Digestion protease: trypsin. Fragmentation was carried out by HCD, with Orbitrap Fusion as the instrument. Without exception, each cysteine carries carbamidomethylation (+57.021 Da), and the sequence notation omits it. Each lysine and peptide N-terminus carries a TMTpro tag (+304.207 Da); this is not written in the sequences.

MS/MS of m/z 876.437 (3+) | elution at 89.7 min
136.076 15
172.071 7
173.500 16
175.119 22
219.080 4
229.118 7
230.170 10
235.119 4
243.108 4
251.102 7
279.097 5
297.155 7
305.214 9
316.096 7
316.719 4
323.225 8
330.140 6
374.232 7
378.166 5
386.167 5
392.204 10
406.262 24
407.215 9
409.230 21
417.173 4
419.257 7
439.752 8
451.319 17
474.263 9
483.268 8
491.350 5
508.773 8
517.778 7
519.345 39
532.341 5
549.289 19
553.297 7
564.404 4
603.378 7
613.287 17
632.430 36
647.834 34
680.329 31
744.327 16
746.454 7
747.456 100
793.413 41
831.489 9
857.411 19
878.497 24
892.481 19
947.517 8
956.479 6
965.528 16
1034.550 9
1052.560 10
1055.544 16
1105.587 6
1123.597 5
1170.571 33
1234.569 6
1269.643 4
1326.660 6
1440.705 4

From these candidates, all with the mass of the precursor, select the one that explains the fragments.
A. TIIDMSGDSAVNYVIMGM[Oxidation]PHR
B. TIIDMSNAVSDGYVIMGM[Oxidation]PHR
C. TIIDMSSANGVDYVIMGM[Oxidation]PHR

Select C (TIIDMSSANGVDYVIMGM[Oxidation]PHR). In terms of matched b and y ions, the counts are 12 for A, 12 for B and 15 for C.

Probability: 0.98
Fragment annotation:
136.076,imm. Y
172.071,int. NG
175.119,y1
219.080,int. MS
229.118,int. ID
235.119,int. PH
243.108,int. ANG
251.102,int. DY-CO
279.097,int. DY
305.214,intact tag
330.140,int. SANG
378.166,int. VDY
386.167,int. NGVD
392.204,y3-NH3
406.262,b1
409.230,y3
491.350,a2
519.345,b2
549.289,y5-CH4SO
613.287,y5
632.430,b3
680.329,y6-CH4SO
744.327,y6
747.456,b4
793.413,y7-CH4SO
857.411,y7
878.497,b5
892.481,y8-CH4SO
947.517,b6-H2O
956.479,y8
965.528,b6
1034.550,b7-H2O
1052.560,b7
1055.544,y9-CH4SO
1105.587,b8-H2O
1123.597,b8
1170.571,y10-CH4SO
1234.569,y10
1269.643,y11-CH4SO
1326.660,y12-CH4SO
1440.705,y13-CH4SO